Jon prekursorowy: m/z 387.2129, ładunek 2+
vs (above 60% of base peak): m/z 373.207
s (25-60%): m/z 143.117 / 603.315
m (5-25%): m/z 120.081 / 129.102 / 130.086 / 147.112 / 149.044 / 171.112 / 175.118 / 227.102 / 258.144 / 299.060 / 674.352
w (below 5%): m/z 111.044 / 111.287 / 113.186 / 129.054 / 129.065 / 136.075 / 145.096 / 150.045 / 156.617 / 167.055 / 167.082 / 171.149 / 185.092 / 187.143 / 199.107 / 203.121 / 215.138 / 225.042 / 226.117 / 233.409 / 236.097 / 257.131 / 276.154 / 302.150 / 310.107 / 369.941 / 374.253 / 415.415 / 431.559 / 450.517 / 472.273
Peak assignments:
| m/z | ion |
|---|---|
| 147.112 | y1 +K |
| 276.154 | y2 +Q[+0.9840] |
| 373.207 | y3 +P |
| 472.273 | y4 +V |
| 603.315 | y5 +M |
| 674.352 | y6 +A |
| 171.112 | b2 +VA |
| 302.150 | b3 +M |
| 129.102 | y1-H2O |
| 130.086 | y1-NH3 |
| 258.144 | y2-H2O |
| 143.117 | a2 |
| 199.107 | PQ[+0.9840]-CO internal |
| 227.102 | PQ[+0.9840] internal |
Possible sequences:
  VAMVPQ[+0.9840]K (firm, 99%)
PTMs: deamidation on Q6 | Calculated mass: 772.4153 Da | Bond coverage: 6 of 6 | From protein: Protein lin-9 homolog (LIN9, Q5TKA1) | Protein positions: 83-89 | Organism: Homo sapiens | Precursor neutral mass: 772.411 Da | Order not shown by the fragments: none

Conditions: The sample derives from Homo sapiens. The digestion used trypsin. The peptide ions were fragmented by HCD.